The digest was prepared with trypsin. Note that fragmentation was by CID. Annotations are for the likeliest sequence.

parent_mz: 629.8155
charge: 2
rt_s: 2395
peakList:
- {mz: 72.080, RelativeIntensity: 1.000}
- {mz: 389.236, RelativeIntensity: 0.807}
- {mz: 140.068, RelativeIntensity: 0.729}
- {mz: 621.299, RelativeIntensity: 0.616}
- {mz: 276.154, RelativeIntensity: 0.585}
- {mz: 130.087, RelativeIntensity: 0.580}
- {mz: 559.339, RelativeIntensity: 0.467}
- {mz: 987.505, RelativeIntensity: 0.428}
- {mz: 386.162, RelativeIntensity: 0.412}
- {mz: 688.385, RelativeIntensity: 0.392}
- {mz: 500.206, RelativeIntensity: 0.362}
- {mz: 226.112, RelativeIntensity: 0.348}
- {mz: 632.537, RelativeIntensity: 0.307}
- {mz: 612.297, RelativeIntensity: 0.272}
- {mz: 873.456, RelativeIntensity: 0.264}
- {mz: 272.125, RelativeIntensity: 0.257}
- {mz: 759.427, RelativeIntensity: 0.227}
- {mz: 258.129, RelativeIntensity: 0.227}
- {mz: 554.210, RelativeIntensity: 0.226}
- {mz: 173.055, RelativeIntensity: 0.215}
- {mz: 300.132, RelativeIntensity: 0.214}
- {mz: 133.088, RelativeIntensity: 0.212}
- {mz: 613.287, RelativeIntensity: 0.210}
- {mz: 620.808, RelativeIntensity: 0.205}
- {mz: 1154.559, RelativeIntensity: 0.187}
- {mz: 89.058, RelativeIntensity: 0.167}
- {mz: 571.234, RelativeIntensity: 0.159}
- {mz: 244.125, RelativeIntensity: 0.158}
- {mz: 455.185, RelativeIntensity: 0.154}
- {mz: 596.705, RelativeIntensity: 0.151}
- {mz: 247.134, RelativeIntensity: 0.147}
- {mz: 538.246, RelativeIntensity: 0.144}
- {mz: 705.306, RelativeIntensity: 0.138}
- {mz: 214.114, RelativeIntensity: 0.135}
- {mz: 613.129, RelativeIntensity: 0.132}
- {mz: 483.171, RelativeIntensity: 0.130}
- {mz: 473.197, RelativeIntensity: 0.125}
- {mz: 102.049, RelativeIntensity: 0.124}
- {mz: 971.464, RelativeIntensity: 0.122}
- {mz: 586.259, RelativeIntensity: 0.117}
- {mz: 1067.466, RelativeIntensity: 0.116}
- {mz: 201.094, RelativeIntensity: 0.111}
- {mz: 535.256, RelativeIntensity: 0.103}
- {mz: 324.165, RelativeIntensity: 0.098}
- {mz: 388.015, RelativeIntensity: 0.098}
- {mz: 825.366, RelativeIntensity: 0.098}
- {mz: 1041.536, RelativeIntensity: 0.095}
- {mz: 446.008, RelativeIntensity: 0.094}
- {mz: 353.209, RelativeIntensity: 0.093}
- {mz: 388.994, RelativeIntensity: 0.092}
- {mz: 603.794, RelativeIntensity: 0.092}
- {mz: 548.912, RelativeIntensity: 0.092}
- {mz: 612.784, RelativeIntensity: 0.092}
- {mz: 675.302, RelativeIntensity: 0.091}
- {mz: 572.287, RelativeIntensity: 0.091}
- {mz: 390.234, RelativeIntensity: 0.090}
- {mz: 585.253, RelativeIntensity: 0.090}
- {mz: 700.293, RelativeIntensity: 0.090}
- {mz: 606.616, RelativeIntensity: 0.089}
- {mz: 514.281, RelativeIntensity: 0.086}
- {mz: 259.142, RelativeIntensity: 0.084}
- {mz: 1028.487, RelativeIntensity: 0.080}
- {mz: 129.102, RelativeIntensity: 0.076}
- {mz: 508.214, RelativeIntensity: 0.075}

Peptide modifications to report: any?
No, none.

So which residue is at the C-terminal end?
The residue is lysine (K).

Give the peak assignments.
72.080: immonium V, 389.236: y3, 621.299: precursor-NH3²⁺, 276.154: y2, 130.087: y1-NH3, 559.339: y5, 987.505: y9, 386.162: b4, 688.385: y6, 500.206: b5, 873.456: y8, 272.125: b3, 759.427: y7, 554.210: b6-NH3, 173.055: b2, 620.808: precursor-H2O²⁺, 571.234: b6, 244.125: a3, 700.293: b7, 129.102: y1-H2O

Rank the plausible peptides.
#1 DGVNNAEAVIEK: very high, 99%